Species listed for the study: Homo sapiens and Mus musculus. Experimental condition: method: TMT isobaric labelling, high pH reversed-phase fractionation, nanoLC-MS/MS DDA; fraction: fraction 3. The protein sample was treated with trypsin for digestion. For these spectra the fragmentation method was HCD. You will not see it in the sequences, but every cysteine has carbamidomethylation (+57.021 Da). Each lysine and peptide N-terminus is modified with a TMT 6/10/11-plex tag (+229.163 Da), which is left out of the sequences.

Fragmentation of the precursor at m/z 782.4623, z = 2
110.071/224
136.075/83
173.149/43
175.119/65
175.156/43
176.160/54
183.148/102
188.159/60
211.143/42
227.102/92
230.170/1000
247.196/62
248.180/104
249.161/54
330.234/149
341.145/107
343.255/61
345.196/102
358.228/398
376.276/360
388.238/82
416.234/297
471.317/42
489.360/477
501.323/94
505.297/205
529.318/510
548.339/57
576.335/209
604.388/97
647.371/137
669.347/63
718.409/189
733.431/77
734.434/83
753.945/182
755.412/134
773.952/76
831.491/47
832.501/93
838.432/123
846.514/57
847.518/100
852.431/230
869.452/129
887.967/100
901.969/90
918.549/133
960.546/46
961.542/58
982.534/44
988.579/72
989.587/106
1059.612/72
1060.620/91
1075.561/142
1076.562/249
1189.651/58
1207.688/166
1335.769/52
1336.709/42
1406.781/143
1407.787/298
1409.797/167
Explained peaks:
376.276  y1 +K
489.360  y2 +L
604.388  y3 +D
733.431  y4 +E
846.514  y5 +L
988.579  y7 +AA
358.228  b1 +Q
505.297  b2 +F
576.335  b3 +A
647.371  b4 +A
718.409  b5 +A
831.491  b6 +L
1075.561  b8 +ED
330.234  a1
548.339  a3
773.952  prec-NH3 2+
230.170  intact tag
Assignment: QFAAALEDLK
Conf.: high
Monoisotopic mass: 1562.9074 Da
Precursor mass error: +1.7 ppm
Intensity explained: 41%
Taxon: Mus musculus
Measured neutral mass: 1562.910 Da